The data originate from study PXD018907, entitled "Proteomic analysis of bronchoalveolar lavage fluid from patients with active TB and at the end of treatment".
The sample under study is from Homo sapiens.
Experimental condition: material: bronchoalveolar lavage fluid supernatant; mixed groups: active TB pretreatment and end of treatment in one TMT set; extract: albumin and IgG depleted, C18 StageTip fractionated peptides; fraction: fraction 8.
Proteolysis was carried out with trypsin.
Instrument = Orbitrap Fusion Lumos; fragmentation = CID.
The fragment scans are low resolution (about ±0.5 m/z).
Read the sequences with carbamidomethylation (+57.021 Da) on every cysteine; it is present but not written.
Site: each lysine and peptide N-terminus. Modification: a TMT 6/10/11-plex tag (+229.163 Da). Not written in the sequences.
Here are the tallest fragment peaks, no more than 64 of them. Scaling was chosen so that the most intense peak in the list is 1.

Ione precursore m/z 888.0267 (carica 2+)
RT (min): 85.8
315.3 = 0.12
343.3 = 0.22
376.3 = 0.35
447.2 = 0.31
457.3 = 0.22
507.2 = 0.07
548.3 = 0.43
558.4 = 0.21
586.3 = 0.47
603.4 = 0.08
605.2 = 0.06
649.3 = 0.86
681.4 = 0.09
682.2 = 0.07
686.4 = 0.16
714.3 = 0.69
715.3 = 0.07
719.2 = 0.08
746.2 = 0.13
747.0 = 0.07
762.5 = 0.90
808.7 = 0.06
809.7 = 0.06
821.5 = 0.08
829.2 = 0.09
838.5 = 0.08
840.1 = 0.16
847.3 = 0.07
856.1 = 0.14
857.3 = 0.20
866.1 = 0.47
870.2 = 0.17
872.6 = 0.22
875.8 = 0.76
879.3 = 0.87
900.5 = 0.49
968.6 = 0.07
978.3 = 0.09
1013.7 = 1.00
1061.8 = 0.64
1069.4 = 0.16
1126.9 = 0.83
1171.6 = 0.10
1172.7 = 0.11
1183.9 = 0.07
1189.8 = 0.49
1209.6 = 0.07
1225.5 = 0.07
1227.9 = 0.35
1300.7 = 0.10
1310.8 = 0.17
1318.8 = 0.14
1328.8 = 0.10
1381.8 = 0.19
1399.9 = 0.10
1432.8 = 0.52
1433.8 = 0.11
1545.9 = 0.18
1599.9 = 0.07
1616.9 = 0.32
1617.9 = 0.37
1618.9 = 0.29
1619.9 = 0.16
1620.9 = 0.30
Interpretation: INEQWLLTTAK, probability 99%
Modified residues: only the fixed ones; Molecular formula: C76[13C]8H137N17[15N]2O22; Mass error: -0.3 ppm; Matched intensity: 69%; Observed mass: 1774.039 Da; Specificity: one end was not made by the enzyme; Residues the ladder does not order: none
Ion assignments:
1013.7 b6+
762.5 y5+
879.3 prec-H2O++
649.3 y4+
875.8 y6+
714.3 b4+
1061.8 y7+
1432.8 y10+
900.5 b5+
1189.8 y8+
586.3 b3+
548.3 y3+
376.3 y1+
1227.9 b8+
447.2 y2+
457.3 b2+
872.6 a5+
343.3 b1+
558.4 a3+
1381.8 b10-H2O+
1310.8 b9-H2O+
686.4 a4+
1318.8 y9+
315.3 a1+
1172.7 y8-NH3+
1433.8 y10+ iso1
1300.7 y9-H2O+ or a9+
1399.9 b10+
1328.8 b9+
1171.6 y8-H2O+
1209.6 b8-H2O+
715.3 b4+ iso1